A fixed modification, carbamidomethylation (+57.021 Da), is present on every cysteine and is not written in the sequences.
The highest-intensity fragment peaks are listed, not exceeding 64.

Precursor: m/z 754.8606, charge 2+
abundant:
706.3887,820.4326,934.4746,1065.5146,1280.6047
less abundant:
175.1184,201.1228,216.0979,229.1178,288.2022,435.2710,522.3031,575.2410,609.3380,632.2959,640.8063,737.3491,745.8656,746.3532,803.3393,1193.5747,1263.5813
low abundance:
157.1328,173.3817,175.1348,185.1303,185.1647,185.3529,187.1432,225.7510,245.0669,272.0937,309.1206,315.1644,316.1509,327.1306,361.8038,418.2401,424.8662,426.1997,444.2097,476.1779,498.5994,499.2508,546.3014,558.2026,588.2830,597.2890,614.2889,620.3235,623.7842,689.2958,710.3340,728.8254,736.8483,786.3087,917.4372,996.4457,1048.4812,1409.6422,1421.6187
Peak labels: 175.1184 y1 +R, 288.2022 y2 +L, 435.2710 y3 +F, 522.3031 y4 +S, 609.3380 y5 +S, 706.3887 y6 +P, 820.4326 y7 +N, 934.4746 y8 +N, 1065.5146 y9 +M, 1193.5747 y10 +Q, 597.2890 y10^2, 1280.6047 y11 +S, 640.8063 y11^2, 1409.6422 y12 +E, 229.1178 b2 +VE, 316.1509 b3 +S, 444.2097 b4 +Q, 689.2958 b6 +MN, 803.3393 b7 +N, 418.2401 y3-17, 917.4372 y8-17, 1048.4812 y9-17, 588.2830 y10-18^2, 1263.5813 y11-17, 632.2959 y11-17^2, 426.1997 b4-18, 786.3087 b7-17, 201.1228 a2, 745.8656 precursor-18^2, 746.3532 precursor-17^2, 216.0979 int SQ, 476.1779 int ESQM
Rank 1: VESQMNNPSSFLR
How sure: confident
Matched intensity: 84%
Protein: maltose alpha-D-glucosyltransferase (treS, A0A0D8FYM6)
Position in protein: 441-453
Protein's organism: Ferrimicrobium acidiphilum
Precursor neutral mass: 1507.707 Da

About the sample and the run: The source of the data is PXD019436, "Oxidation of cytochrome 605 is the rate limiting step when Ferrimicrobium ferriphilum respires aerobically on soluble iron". The sample material stems from Ferrimicrobium acidiphilum DSM 19497. Experimental condition: strain: DSM 19497; material: cells. The digestion used trypsin. Spectra were acquired by HCD fragmentation; the instrument was Orbitrap Fusion.